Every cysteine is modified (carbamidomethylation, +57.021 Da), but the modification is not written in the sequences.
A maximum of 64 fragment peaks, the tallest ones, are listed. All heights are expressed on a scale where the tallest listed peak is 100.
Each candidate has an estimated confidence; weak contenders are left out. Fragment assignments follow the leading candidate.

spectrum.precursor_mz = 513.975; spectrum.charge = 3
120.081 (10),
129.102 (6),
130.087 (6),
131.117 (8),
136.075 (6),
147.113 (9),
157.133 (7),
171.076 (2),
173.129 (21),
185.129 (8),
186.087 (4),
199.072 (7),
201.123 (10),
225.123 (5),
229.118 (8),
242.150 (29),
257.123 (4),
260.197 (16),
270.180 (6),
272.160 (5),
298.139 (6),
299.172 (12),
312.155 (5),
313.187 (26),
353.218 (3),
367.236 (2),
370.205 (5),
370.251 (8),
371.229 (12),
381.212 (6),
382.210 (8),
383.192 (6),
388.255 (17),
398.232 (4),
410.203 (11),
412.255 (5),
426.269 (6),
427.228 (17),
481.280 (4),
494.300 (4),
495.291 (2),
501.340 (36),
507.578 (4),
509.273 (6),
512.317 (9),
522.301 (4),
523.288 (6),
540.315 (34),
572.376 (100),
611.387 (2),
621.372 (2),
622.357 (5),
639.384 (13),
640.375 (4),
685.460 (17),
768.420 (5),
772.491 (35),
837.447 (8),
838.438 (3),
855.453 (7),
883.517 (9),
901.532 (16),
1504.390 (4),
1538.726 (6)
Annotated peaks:
129.102 y1-H2O
130.087 y1-NH3
147.113 y1
157.133 internal IA-CO
173.129 internal SI-CO
185.129 internal IA
186.087 internal QG
201.123 internal SI
225.123 b2-NH3
229.118 internal VE
242.150 b2
257.123 internal QQ
260.197 y2
270.180 internal GLV
272.160 internal SIA
299.172 internal QGL
313.187 internal AIQ
370.205 b3
371.229 y3-NH3
388.255 y3
410.203 b4-NH3
426.269 internal IAIQ
427.228 b4
501.340 y4
512.317 a5
522.301 b5-H2O
523.288 b5-NH3
540.315 b5
572.376 y5
611.387 a6
621.372 b6-H2O
622.357 b6-NH3
639.384 b6
685.460 y6
768.420 b7
772.491 y7
837.447 b8-H2O
838.438 b8-NH3
855.453 b8
883.517 y8-H2O
901.532 y8
Potential peptides: {"LQQGLVESIAIQIK": "99%"}
Intensity explained: 83% | Bonds covered: 12 of 13 | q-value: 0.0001 | Precursor neutral mass: 1538.903 Da | Residues whose order the peaks leave open: L1-Q2

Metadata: Sample source (organism): Arabidopsis thaliana. Experimental condition: strain: Col-0; material: root; treatment: biotin 150 µM, 1 h; extract: streptavidin pull-down of biotinylated proteins. Protease used: trypsin. MS used: Q Exactive HF. Fragment peaks have been charge-reduced to 1+ wherever their charge could be determined.